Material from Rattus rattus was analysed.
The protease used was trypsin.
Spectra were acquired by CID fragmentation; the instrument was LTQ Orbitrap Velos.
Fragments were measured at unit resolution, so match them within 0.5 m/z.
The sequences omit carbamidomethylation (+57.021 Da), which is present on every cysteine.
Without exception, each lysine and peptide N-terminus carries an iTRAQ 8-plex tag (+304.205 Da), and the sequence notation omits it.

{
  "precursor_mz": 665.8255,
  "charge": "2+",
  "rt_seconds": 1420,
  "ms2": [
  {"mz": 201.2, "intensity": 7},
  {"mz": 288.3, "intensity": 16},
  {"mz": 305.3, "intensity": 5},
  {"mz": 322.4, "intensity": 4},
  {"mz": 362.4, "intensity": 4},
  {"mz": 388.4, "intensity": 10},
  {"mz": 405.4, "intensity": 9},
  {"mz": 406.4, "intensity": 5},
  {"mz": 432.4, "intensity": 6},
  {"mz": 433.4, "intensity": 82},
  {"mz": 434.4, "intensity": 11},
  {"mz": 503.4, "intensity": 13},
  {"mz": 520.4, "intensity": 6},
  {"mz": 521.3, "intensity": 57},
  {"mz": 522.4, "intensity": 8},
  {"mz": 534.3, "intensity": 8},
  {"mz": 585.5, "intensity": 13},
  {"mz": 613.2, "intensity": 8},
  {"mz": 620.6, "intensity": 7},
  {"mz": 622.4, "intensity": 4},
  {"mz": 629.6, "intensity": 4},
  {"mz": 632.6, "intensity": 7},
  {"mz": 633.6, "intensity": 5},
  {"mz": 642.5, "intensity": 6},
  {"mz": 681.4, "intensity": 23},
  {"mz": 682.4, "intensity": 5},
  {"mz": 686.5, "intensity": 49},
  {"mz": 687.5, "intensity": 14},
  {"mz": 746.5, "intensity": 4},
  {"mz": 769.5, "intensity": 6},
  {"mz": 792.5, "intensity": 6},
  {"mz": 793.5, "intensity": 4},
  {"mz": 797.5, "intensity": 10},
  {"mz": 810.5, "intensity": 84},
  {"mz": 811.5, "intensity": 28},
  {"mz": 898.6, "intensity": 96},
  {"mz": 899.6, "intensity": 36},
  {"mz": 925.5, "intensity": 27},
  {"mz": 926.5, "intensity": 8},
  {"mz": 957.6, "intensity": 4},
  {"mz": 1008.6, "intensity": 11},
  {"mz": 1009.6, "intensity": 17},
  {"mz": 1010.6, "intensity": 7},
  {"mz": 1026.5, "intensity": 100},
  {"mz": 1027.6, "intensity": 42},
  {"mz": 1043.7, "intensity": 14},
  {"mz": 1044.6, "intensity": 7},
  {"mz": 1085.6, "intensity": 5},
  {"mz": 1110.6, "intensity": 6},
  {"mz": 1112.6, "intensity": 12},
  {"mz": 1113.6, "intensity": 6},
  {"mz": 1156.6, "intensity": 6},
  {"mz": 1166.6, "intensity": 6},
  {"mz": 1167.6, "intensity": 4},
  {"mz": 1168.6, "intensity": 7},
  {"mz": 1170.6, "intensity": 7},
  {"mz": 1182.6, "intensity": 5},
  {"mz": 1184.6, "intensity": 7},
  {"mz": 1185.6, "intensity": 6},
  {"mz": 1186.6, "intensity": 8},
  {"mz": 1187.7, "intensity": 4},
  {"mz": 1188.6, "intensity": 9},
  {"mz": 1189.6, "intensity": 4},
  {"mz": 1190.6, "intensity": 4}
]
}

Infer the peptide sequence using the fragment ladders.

A precursor at m/z 665.8255 with charge 2+ means a neutral mass of 1329.636 Da.

Here is the y series, read from the C-terminus and starting from water plus a proton (19.018):
y(n) 534.3: +515.3 = an open gap
y(n) 681.4: +147.1 = F
y(n) 810.5: +129.1 = E
y(n) 925.5: +115.0 = D
MH+ minus the last y ion: 405.1 = T with the terminal +304.21

b-ion series, N-terminus onward, starting at 1.007 (a proton):
b2 521.3: +520.3 = maybe D + T, or E + S, after taking off the terminal +304.21; order not shown
b4 797.5: +276.2 = maybe E + F, or E + M(+15.99), or L/I + Y; order not shown
b5 957.6: +160.1 = C(+57.02)
b6 1085.6: +128.0 = Q
b7 1156.6: +71.0 = A
Delta (MH+ - H2O - last b): 156.0 = R

TDEFCQAR, calculated mass 1329.629 Da, is the peptide that was matched.

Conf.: strong
Fragment annotation: y6 at 810.5, b2 at 521.3, y6 isotope at 811.5, y7 at 925.5, y5 at 681.4, b2-H2O at 503.4, b4 at 797.5, y7 isotope at 926.5, b2 isotope at 522.4, y4 at 534.3, y6-H2O at 792.5, b7 at 1156.6, a4 at 769.5, b6 at 1085.6, y5 isotope at 682.4, a3 at 622.4, b5 at 957.6